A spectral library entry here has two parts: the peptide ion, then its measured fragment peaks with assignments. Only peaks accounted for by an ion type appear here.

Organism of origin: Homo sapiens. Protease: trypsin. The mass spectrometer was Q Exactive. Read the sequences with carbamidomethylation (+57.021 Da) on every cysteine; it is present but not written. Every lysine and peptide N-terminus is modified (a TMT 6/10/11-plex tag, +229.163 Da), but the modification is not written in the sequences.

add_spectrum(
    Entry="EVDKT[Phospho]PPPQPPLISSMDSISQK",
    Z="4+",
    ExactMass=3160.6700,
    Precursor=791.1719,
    mass=np.array([230.169,308.195,323.170,334.105,359.212,376.273,420.221,421.278,487.304,504.331,507.302,555.828,556.290,573.306,573.353,574.340,591.363,604.356,604.818,704.446,716.908,717.410,765.895,906.506,1013.596,1432.815,1433.811]),
    int=np.array([1000,336,88,57,93,722,293,171,99,270,725,219,49,148,63,46,778,62,63,129,365,403,421,120,688,48,62]),
    assignment=["intact tag","internal PPL","internal PPQ","internal SMD","b_1","y_1","internal PPPQ","internal PPLI","y_2-NH3","y_2","b_5-H3PO4(2+)","b_6-H3PO4(2+)","b_5(2+)","b_3","y_3-H2O","y_3-NH3","y_3","b_7-H3PO4(2+)","b_6(2+)","y_4","b_9-H3PO4(2+)","b_9-H3PO4(2+) isotope","b_9(2+)","y_6","b_5-H3PO4","b_9-H3PO4","b_9-H3PO4 isotope"]
)
Estimated confidence: 99%

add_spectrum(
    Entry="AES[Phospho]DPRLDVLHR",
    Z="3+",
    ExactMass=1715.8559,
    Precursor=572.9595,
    mass=np.array([110.071,112.087,157.108,158.092,175.118,230.169,251.149,254.160,273.211,295.150,301.206,312.176,350.217,367.244,402.251,425.260,430.248,446.262,454.773,465.245,482.270,494.294,494.787,499.270,503.299,507.302,524.329,581.339,614.296,622.329,639.355,694.422,712.270,734.427,735.414,752.438,891.517]),
    int=np.array([381,47,31,75,488,294,16,132,64,73,102,46,26,19,39,29,73,47,22,54,266,35,112,72,1000,14,187,133,815,15,73,203,39,12,14,174,47]),
    assignment=["imm. H","imm. R-NH3","y_1-H2O","y_1-NH3","y_1","intact tag","internal LH","internal PR","a_1","y_2-NH3","b_1","y_2","internal VLH","internal PRL","a_2","y_3","b_2","y_7-NH3(2+)","y_7(2+)","internal DVLH","internal DPRL","y_8-H2O(2+)","y_8-NH3(2+)","b_3-H3PO4","y_8(2+)","y_4-NH3","y_4","internal PRLDV","b_4-H3PO4","y_5-NH3","y_5","internal PRLDVL","b_4","y_6-H2O","y_6-NH3","y_6","y_7-NH3"]
)
Estimated confidence: 99%

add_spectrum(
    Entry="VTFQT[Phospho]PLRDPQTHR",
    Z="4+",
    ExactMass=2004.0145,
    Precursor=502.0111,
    mass=np.array([110.071,112.087,120.081,158.092,175.119,181.096,226.118,230.170,239.113,295.151,301.243,312.177,319.671,329.238,402.290,412.275,413.225,430.285,482.272,511.776,524.256,541.283,549.361,551.788,559.343,560.304,577.354,601.823,621.314,635.361,638.335,705.413,788.448]),
    int=np.array([421,80,1000,92,505,39,37,843,43,41,213,113,56,485,82,142,191,794,126,55,61,87,90,69,64,240,197,136,53,84,562,55,49]),
    assignment=["imm. H","imm. R-NH3","imm. F","y_1-NH3","y_1","y_4(3+)","internal PQ","intact tag","internal TH","y_2-NH3","a_1","y_2","y_5(2+)","b_1","a_2","b_2-H2O","y_3","b_2","internal PLRD","y_8(2+)","y_4-NH3","y_4","a_3","y_9-NH3(2+)","b_3-H2O","y_9(2+)","b_3","y_10-H3PO4(2+)","y_5-NH3","b_9-H3PO4(2+)","y_5","b_4","b_5-H3PO4"]
)
Estimated confidence: 99%